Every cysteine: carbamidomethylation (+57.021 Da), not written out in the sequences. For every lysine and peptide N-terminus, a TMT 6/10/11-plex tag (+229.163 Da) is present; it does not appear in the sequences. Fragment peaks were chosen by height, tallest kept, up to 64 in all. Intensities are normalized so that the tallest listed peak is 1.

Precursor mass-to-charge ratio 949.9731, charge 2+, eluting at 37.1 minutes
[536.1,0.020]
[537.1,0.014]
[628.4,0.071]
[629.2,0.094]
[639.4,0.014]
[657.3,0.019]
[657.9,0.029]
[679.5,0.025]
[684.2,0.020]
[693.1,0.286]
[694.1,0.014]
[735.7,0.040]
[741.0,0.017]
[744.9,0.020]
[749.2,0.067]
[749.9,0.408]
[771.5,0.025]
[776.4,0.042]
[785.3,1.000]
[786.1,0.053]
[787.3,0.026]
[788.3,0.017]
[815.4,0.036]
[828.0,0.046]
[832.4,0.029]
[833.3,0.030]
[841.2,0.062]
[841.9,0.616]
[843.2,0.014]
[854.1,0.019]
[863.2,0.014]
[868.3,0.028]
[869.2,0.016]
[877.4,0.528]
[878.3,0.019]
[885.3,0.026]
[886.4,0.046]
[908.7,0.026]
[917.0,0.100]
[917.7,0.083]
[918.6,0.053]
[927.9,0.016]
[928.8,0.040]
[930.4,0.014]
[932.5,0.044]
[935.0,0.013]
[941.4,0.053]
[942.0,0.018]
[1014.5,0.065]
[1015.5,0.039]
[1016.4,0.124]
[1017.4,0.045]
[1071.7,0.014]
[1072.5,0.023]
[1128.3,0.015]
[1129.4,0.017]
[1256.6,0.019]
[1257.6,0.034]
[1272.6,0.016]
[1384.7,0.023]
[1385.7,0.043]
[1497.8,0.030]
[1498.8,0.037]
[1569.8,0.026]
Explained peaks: 628.4 [b(3)], 629.2 [b(9)(2+)], 693.1 [b(11)(2+)], 749.9 [b(12)(2+)], 771.5 [y(8)], 785.3 [b(13)(2+)], 841.9 [b(14)(2+)], 877.4 [b(15)(2+)], 1256.6 [b(9)], 1384.7 [b(11)], 1497.8 [b(12)]
First choice: CTHWAEGGQGALALAQ
Posterior probability: 0.99
Theoretical neutral mass: 1897.9308 Da
Precursor mass error: +0.5 ppm
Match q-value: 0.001
Protein match: C-1-tetrahydrofolate synthase, cytoplasmic (Mthfd1, Q922D8)
Protein positions: 785-800
Protein's organism: Mus musculus
Observed mass: 1897.932 Da
Peptide ends: one end was not made by the enzyme

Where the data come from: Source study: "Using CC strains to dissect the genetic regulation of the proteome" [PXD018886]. Sample: Mus musculus. The sample: material: liver; strain: Collaborative Cross inbred strains (mixed); mixed: 10 Collaborative Cross mice of both sexes plus pooled reference channel. Proteins were digested with trypsin. Recorded with CID fragmentation (instrument: Orbitrap Fusion Lumos). MS2 resolution: low (0.5 m/z tolerance).